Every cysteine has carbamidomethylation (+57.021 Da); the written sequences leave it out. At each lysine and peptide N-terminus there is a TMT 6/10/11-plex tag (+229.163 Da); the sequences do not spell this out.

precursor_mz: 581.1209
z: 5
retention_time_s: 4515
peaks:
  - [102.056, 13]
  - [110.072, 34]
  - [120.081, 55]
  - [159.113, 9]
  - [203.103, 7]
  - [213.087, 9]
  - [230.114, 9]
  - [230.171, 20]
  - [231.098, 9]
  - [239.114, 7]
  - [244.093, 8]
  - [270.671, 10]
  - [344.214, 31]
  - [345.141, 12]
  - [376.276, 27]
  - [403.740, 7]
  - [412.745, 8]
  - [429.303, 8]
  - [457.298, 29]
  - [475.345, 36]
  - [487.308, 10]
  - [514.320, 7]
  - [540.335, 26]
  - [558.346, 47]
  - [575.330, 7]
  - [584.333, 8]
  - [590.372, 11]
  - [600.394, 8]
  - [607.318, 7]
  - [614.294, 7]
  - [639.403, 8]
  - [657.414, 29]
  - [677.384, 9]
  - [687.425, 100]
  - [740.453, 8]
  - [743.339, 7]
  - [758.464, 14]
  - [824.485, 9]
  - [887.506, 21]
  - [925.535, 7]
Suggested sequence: NLTVTETQDAVFSVELTHPDVK
Est. probability: 99%
Modifications: only the fixed ones; Formula: C123[13C]8H211N29[15N]2O42; Calculated mass: 2900.5537 Da; Backbone bonds with an ion: 14 of 21; From protein: Titin (Ttn, A2ASS6); Residues: 2721-2742
Explained peaks:
imm(E): 102.056
imm(H): 110.072
imm(F): 120.081
int. TE-28: 203.103
int. PD: 213.087
int. TQ: 230.114
whole tag: 230.171
int. TE: 231.098
int. TH: 239.114
int. QD: 244.093
b1: 344.214
int. TQD: 345.141
y1: 376.276
y5-18^2+: 403.740
y5^2+: 412.745
a2: 429.303
b2: 457.298
y2: 475.345
b3-18: 540.335
b3: 558.346
y8-18^2+: 575.330
y8^2+: 584.333
y3: 590.372
b4-18: 639.403
b4: 657.414
y10^2+: 677.384
y4: 687.425
b5-18: 740.453
b5: 758.464
y5: 824.485
b6: 887.506
y6: 925.535
Apparently also in the isolation window: VTGLTEGLEYEFR/3 at m/z 581.65, with b3 487.308, b4 600.394, y4 614.294, y5 743.339

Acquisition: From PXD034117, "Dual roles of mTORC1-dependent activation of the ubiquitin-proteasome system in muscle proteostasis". The specimen is from Mus musculus. Recorded for this sample: material: skeletal muscle. Protease used: trypsin. Acquisition was done on Q Exactive HF.